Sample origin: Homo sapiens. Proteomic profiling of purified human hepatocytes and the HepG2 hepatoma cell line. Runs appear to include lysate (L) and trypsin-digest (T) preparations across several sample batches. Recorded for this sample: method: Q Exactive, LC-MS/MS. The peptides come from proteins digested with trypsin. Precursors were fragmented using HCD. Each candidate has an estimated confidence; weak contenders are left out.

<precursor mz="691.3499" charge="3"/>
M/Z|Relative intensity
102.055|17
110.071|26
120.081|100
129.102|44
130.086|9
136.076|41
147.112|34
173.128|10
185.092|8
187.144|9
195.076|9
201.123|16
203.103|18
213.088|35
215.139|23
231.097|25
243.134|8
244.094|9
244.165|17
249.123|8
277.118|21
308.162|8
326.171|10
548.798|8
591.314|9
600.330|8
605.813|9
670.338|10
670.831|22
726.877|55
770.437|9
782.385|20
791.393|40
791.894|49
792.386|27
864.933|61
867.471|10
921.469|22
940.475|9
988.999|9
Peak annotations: 102.055 = a1, 110.071 = immonium H, 120.081 = immonium F, 129.102 = y1-H2O, 130.086 = y1-NH3, 147.112 = y1, 187.144 = int. TI-CO, 203.103 = a2, 213.088 = b2-H2O, 215.139 = int. TI, 231.097 = b2, 243.134 = int. EL, 249.123 = int. FE-CO, 277.118 = int. FE, 326.171 = b3-H2O, 605.813 = y10++, 670.338 = y11++, 726.877 = y12++, 782.385 = y13-H2O++, 791.393 = y13++, 791.894 = y13++ 13C, 864.933 = y14++, 867.471 = y7, 921.469 = y15++
Putative IDs:
1) ETIFELEDEVEQHRAVK (confidence 99%)
Intensity explained: 75% | Species: Homo sapiens | Stretches of unproven order: E1-T2, D8-V10, E11-V16